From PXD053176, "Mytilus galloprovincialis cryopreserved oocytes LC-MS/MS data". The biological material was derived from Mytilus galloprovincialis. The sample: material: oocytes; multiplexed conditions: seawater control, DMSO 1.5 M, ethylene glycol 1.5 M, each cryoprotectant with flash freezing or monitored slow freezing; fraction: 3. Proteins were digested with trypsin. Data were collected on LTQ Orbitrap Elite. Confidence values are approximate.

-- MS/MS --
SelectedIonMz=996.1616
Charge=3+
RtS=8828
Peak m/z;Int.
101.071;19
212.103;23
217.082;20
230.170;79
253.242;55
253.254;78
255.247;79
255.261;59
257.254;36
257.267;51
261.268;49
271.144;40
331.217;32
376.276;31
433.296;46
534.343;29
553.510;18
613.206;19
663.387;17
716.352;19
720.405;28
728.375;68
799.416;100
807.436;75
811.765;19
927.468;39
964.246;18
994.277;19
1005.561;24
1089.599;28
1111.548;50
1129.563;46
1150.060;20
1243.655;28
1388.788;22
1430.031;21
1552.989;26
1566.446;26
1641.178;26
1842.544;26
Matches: {"[TMT6plex]-TPNEGAQTTIYC[Carbamidomethyl]AVDESLSGETGK[TMT6plex]": "90%"}
PTMs: a TMT 6/10/11-plex tag on the N-terminus, carbamidomethylation on C12 and a TMT 6/10/11-plex tag on K24 | Calculated mass: 2985.4643 Da | Precursor mass error: -0.4 ppm | Share of listed intensity explained: 44% | Bonds covered: 11 of 23 | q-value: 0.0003 | Protein: Retinol dehydrogenase 12 (MGAL_10B002175, A0A8B6HF02) | Location: 269-292 | Measured neutral mass: 2985.463 Da | Stretches of unproven order: P2-G5, I10-L18
Fragment annotation: y1 = 376.276, y2 = 433.296, y3 = 534.343, y4 = 663.387, y5 = 720.405, y6 = 807.436, b1 = 331.217, b5 = 728.375, b6 = 799.416, b7 = 927.468, b9 = 1129.563, b9-H2O = 1111.548, imm. Q = 101.071, cleaved tag = 230.170